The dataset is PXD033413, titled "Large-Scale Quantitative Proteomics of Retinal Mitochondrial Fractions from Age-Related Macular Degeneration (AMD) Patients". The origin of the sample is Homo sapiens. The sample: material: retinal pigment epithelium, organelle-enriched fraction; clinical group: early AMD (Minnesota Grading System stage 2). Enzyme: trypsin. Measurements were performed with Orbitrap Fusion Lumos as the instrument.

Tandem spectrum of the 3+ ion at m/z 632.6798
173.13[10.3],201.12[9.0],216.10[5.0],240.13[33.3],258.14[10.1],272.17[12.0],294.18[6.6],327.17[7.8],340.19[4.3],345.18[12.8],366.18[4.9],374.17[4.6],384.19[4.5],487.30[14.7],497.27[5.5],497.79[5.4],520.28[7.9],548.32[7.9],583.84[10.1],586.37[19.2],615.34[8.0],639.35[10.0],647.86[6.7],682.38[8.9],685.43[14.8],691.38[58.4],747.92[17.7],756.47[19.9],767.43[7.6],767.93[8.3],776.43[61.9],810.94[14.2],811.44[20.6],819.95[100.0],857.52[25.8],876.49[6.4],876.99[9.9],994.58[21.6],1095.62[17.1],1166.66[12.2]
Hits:
  GSLSGLSQATHTAVVSKPR [confident]
Modified residues: none; Chemical formula: C80H138N26O27; Error: -2.6 ppm; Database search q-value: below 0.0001; Residues the ladder does not order: G1-S2, S16-K17, P18-R19
Labelled peaks: 173.13 int(SL-CO), 201.12 int(SL), 216.10 int(SQ), 240.13 b3-H2O, 258.14 b3, 272.17 y2, 327.17 b4-H2O, 345.18 b4, 384.19 b5-H2O, 487.30 y4, 497.27 b6-H2O, 497.79 y9²⁺, 548.32 y10²⁺, 583.84 y11²⁺, 586.37 y5, 639.35 y12-NH3²⁺, 647.86 y12²⁺, 682.38 y13-H2O²⁺, 685.43 y6, 691.38 y13²⁺, 747.92 y14²⁺, 756.47 y7, 767.43 y15-H2O²⁺, 767.93 y15-NH3²⁺, 776.43 y15²⁺, 810.94 y16-H2O²⁺, 811.44 y16-NH3²⁺, 819.95 y16²⁺, 857.52 y8, 876.49 y17²⁺, 876.99 y17²⁺ iso1, 994.58 y9, 1095.62 y10, 1166.66 y11